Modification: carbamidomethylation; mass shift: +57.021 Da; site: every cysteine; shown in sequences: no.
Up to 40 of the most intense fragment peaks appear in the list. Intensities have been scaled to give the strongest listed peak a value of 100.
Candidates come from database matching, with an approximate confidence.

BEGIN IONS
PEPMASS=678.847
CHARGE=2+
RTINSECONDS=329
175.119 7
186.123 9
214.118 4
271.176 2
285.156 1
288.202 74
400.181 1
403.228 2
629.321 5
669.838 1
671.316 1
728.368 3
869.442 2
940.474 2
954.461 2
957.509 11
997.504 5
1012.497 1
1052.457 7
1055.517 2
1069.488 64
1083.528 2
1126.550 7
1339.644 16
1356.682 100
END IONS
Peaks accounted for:
175.119: y1
186.123: a2
214.118: b2
271.176: y2-NH3
285.156: b3
288.202: y2
400.181: b4
403.228: y3
629.321: y5
669.838: p-H2O++
728.368: b7
869.442: y7-NH3
940.474: y8-NH3
954.461: b9
957.509: y8
1052.457: b10-NH3
1055.517: y9-NH3
1069.488: b10
1126.550: y10-NH3
1356.682: p
Likeliest peptide: NVADATRPEDLR (prob. 0.99)
Molecular formula: C55H93N19O21 | Calculated monoisotopic mass: 1355.6793 Da | Explained intensity: 92% | Cleavages seen: 7 of 11 | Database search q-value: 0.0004 | Observed mass: 1355.679 Da

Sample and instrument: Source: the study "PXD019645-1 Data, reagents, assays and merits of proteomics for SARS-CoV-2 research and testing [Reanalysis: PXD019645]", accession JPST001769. The enzyme used for digestion was trypsin. The peptides were measured on Orbitrap Fusion Lumos.